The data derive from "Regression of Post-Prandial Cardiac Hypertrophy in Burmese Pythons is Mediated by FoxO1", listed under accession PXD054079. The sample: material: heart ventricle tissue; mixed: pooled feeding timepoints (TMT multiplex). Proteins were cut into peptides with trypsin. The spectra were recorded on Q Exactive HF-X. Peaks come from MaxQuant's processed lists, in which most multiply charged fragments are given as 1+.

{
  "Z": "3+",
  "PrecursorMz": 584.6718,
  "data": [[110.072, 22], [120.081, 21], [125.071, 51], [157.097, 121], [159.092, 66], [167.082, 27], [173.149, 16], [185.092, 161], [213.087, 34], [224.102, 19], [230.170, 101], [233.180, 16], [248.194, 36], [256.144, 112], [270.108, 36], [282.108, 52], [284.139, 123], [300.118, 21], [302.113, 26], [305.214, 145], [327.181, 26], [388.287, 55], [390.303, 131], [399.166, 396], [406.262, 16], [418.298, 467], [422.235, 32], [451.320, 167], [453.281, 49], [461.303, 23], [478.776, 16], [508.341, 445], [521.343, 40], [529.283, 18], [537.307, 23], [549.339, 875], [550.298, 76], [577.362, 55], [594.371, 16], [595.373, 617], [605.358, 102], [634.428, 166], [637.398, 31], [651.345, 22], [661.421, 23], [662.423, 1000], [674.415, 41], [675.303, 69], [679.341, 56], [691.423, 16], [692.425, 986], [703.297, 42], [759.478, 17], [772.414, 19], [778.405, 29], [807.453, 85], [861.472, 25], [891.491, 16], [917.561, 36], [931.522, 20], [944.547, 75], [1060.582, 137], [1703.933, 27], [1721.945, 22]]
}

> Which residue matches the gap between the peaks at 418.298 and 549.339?
The spacing of 131.041 matches methionine (M), whose residue mass is 131.040.

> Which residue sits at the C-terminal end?
That is lysine (K).

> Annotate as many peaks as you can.
451.320  y1
508.341  y2
595.373  y3
692.425  y4
807.453  y5
418.298  b1
549.339  b2
662.423  b3
759.478  b4
1060.582  b6
577.362  y3-H2O
674.415  y4-H2O
390.303  a1
521.343  a2
634.428  a3
157.097  int PS-CO
167.082  int PS-H2O
185.092  int PS
213.087  int DP
256.144  int PW-CO
282.108  int DPS-H2O
284.139  int PW
300.118  int DPS
302.113  int WD
399.166  int PWD
159.092  immonium W
305.214  cleaved tag

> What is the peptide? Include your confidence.
1) [TMTpro]-IMLPWDPSGK[TMTpro]	99%

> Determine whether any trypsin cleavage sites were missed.
No, none.

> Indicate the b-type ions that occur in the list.
b1, b2, b3, b4 and b6.

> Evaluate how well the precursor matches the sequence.
The m/z should be 584.6718 in theory, so the error is -0.1 ppm.

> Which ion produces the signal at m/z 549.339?
The m/z 549.339 peak is b2, meaning the first 2 residues (IM), charge 1+.